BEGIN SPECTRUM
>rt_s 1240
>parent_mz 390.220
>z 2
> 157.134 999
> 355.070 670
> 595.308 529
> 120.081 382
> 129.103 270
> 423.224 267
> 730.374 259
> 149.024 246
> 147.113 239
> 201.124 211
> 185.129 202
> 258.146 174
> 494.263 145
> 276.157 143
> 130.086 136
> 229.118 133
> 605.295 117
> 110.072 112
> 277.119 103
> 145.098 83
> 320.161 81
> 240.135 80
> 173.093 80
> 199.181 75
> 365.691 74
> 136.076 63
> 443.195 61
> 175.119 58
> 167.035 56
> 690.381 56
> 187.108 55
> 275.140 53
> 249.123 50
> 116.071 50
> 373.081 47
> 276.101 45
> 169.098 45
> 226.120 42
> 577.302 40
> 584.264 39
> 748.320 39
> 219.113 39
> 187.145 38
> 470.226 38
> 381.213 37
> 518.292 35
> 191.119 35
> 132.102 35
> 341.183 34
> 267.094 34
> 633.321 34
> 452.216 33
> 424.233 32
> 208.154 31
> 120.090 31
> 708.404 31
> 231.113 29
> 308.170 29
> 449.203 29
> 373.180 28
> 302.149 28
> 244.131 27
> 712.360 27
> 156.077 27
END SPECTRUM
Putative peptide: ALTAFEK
Confidence: 99%
Other possibilities: none found
PTMs: none
Elemental formula: C36H58N8O11
Explained intensity: 57%
Backbone bonds with an ion: 5 of 6
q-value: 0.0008
Labelled peaks:
immonium F	120.08
y1-18	129.10
y1-17	130.09
int(TA-28)	145.10
y1	147.11
a2	157.13
int(TA)	173.09
b2	185.13
int(AF-28)	191.12
int(AF)	219.11
int(FE-28)	249.12
y2-18	258.15
y2	276.16
int(FE)	277.12
int(TAF-18)	302.15
int(TAF)	320.16
parent-18^2	381.21
y3	423.22
int(TAFE)	449.20
y4	494.26
y5-18	577.30
y5	595.31
b6	633.32
y6-18	690.38

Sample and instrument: The protease used was trypsin. Peptides were fragmented with HCD and the spectra were recorded on Q Exactive.